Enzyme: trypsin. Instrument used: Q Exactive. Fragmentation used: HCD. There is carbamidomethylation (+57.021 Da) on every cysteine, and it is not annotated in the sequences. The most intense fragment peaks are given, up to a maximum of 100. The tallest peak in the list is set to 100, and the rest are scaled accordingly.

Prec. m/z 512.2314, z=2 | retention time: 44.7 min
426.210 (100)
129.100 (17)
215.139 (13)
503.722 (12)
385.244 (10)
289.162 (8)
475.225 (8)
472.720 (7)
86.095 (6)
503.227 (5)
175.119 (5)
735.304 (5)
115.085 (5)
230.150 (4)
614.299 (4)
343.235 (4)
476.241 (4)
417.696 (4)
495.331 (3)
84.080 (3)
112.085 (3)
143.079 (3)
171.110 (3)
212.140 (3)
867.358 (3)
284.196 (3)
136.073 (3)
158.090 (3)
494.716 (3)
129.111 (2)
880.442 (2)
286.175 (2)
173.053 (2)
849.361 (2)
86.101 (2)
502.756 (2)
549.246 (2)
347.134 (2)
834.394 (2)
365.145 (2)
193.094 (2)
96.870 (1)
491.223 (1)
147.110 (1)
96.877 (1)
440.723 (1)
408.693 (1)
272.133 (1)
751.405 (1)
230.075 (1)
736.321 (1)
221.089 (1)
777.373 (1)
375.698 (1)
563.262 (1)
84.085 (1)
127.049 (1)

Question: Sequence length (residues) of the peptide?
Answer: It contains 10 residues.

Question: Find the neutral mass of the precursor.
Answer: From (m/z − 1.00728) × 2 we get 1022.448 Da.

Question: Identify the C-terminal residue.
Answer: Arginine, symbol R.

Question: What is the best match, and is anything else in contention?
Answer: GDGYRGEGGR
Confidence: 85%
Other contenders: none close

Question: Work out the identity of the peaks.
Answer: 175.119 -> y_1, 289.162 -> y_3, 475.225 -> y_5, 426.210 -> y_8(2+), 173.053 -> b_2, 230.075 -> b_3, 549.246 -> b_5, 735.304 -> b_7, 158.090 -> y_1-17, 272.133 -> y_3-17, 614.299 -> y_6-17, 777.373 -> y_7-17, 834.394 -> y_8-17, 417.696 -> y_8-17(2+), 503.227 -> parent-18(2+), 503.722 -> parent-17(2+), 136.073 -> imm. Y

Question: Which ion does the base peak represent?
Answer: The ion observed at m/z 426.210 is y_8(2+). It represents the last 8 residues (GYRGEGGR), charge 2+.

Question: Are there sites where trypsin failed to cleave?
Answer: Cleavage was missed after R5, for a total of 1.

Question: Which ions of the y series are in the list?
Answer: y1, y3, y5 and y8.